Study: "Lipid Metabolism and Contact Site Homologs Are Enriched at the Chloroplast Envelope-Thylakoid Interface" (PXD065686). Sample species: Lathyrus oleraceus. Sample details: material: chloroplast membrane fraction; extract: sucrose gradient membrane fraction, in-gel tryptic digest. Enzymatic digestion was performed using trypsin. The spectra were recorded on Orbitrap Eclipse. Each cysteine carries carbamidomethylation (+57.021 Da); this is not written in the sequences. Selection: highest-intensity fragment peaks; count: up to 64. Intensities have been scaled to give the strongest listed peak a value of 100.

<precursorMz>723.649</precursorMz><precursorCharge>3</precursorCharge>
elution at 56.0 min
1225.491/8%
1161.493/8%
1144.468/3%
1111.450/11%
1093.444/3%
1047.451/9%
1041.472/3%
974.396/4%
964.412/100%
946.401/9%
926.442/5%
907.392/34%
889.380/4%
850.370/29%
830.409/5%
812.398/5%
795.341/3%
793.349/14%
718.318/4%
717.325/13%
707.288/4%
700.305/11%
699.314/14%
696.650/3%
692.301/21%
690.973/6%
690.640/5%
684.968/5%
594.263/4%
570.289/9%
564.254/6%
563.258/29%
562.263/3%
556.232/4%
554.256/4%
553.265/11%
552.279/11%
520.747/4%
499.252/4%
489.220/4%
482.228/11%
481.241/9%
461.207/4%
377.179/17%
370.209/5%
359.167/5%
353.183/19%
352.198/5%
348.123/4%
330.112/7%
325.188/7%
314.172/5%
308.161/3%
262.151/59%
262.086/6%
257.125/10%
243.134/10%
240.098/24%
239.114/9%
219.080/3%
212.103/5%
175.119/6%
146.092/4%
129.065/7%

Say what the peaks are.
y1 at 175.119, y2 at 262.151, y3 at 377.179, y4 at 563.258, y5 at 692.301, y6 at 793.349, y7 at 850.370, y8 at 907.392, y9 at 964.412, y10 at 1111.450, y10(2+) at 556.232, y11 at 1225.491, b2 at 257.125, b3 at 370.209, b4 at 499.252, b5 at 570.289, b6 at 717.325, b7 at 830.409, y3-H2O at 359.167, y8-H2O at 889.380, y9-H2O at 946.401, y10-CH4SO at 1047.451, y10-H2O at 1093.444, y11-CH4SO at 1161.493, b2-H2O at 239.114, b2-NH3 at 240.098, b3-H2O at 352.198, b3-NH3 at 353.183, b4-H2O at 481.241, b4-NH3 at 482.228, b5-H2O at 552.279, b5-NH3 at 553.265, b6-H2O at 699.314, b6-NH3 at 700.305, b7-H2O at 812.398, b8-H2O at 926.442, b9-NH3 at 1041.472, internal AM(ox) at 219.080, internal LE at 243.134, internal NM(ox) at 262.086, internal LEA at 314.172, internal EAM(ox)-H2O at 330.112, internal EAM(ox) at 348.123, internal LEAM(ox) at 461.207

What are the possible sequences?
QQLEAM(ox)LNNM(ox)GGGTEWDSR
Chance of being right: 99%

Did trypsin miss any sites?
Zero missed sites.

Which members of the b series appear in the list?
b2, b3, b4, b5, b6 and b7.